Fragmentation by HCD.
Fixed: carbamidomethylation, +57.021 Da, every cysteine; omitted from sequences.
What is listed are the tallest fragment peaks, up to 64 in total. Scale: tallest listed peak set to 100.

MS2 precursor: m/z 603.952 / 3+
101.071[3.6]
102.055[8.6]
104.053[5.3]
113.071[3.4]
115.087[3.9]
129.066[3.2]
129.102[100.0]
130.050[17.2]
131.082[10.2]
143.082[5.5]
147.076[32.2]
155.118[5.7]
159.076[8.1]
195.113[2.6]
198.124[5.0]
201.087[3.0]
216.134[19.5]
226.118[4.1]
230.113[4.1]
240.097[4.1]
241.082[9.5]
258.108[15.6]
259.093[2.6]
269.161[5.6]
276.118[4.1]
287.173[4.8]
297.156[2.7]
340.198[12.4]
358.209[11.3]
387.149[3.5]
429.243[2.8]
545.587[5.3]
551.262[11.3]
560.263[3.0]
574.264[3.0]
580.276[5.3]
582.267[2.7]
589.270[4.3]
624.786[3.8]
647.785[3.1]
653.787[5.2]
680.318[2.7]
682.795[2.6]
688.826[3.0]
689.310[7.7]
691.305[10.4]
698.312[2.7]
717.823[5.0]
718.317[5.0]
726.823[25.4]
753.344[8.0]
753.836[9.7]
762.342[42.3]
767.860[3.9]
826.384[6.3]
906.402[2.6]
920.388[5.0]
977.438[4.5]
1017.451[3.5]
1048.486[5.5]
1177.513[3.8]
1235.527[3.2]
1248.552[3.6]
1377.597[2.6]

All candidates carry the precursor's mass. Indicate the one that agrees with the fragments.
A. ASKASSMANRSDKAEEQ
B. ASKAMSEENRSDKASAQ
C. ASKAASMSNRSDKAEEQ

Answer: C, ASKAASMSNRSDKAEEQ. Matched b and y ions by option: 10 for A, 10 for B and 13 for C.

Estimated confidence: 0.99
Assignments: 101.071 Imm-Q, 102.055 Imm-E, 104.053 Imm-M, 115.087 int AA-CO, 129.066 y1-H2O, 130.050 y1-NH3, 131.082 a2, 143.082 int AA, 147.076 y1, 159.076 b2, 198.124 int SK-H2O, 201.087 int AE, 216.134 int SK, 230.113 int AAS, 258.108 y2-H2O, 259.093 y2-NH3, 269.161 b3-H2O, 276.118 y2, 287.173 b3, 340.198 b4-H2O, 358.209 b4, 387.149 y3-H2O, 429.243 b5, 551.262 y15^3, 580.276 y16^3, 582.267 y10^2, 647.785 y11^2, 682.795 y12-NH3^2, 691.305 y12^2, 717.823 y13-H2O^2, 718.317 y13-NH3^2, 726.823 y13^2, 753.344 y14-H2O^2, 753.836 y14-NH3^2, 762.342 y14^2, 767.860 b15^2, 826.384 y15^2